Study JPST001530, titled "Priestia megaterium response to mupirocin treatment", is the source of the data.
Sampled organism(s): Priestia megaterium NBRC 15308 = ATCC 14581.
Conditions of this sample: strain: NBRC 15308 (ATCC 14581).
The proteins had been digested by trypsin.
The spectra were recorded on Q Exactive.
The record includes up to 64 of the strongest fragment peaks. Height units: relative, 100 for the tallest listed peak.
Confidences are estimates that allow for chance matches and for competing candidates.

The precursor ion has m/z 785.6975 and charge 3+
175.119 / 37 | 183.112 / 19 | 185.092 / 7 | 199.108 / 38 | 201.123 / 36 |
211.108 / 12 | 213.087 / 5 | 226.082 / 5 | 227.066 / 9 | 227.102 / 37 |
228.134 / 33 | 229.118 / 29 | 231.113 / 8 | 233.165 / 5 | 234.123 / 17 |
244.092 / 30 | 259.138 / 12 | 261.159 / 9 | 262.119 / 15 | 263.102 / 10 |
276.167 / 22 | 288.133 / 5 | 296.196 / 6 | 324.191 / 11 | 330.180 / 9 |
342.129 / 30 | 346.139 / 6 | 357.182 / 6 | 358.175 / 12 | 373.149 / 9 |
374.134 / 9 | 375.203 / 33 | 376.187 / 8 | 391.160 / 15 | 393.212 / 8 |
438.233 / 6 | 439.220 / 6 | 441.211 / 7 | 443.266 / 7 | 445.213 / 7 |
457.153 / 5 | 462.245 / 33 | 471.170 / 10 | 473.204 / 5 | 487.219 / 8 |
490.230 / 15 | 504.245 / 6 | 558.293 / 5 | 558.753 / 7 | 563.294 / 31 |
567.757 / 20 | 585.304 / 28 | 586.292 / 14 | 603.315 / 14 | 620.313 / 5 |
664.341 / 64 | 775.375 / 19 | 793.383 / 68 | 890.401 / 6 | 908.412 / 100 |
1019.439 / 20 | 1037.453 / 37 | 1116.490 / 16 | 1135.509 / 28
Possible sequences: {"EVINFLDQFDPEDETTWTR": "high, 99%"}
Formula: C105H151N25O37; Precursor error: +0.2 ppm; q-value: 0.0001; Protein's organism: Priestia megaterium; Precursor neutral mass: 2354.071 Da; Order taken from the database: E1-V2, I3-F5, L6-D10
Ion assignments:
175.119,y1
185.092,int. DP-CO
199.108,int. PE-CO
201.123,a2
211.108,b2-H2O
213.087,int. DP
227.102,int. PE
228.134,int. IN
229.118,b2
233.165,int. FL-CO
234.123,int. NF-CO
244.092,int. DQ
259.138,y2-NH3
261.159,int. FL
262.119,int. NF
263.102,int. FD
276.167,y2
288.133,int. TW
324.191,b3-H2O
342.129,int. DPE
375.203,int. INF
376.187,int. FLD
391.160,int. DQF
438.233,b4-H2O
439.220,b4-NH3
457.153,int. DPED
462.245,y3
471.170,int. PEDE
490.230,int. NFLD
504.245,int. FLDQ
558.753,y9-H2O++
563.294,y4
567.757,y9++
585.304,b5-H2O
586.292,b5-NH3
603.315,b5
664.341,y5
775.375,y6-H2O
793.383,y6
890.401,y7-H2O
908.412,y7
1019.439,y8-H2O
1037.453,y8
1116.490,y9-H2O